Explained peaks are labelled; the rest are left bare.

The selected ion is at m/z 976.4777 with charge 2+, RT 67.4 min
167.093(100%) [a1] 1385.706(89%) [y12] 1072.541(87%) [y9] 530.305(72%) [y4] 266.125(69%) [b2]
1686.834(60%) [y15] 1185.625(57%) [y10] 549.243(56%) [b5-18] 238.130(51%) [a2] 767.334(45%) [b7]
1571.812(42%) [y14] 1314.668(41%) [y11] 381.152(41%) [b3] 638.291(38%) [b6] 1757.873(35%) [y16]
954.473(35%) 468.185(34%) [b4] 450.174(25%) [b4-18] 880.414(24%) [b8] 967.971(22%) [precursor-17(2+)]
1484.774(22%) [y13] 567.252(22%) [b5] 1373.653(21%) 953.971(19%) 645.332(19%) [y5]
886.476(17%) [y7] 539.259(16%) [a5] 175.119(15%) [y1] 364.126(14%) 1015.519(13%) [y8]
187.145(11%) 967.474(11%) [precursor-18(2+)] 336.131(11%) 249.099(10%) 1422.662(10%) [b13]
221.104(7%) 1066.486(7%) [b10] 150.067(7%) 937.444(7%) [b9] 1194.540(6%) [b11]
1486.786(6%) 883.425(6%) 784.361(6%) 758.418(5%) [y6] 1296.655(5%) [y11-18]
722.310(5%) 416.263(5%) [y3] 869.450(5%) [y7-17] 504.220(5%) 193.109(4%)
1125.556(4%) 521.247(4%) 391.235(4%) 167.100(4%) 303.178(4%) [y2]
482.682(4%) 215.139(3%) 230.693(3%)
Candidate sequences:
  (+57.02)-HADSVAELGEQIDNLQR (leaning)
  H(+57.02)ADSVAELGEQIDNLQR (doubtful)

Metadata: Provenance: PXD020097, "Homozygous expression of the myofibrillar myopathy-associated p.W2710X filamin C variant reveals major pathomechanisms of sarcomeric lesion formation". The biological material was derived from Mus musculus. Digestion of the proteins employed trypsin. The mass spectrometer was Q Exactive.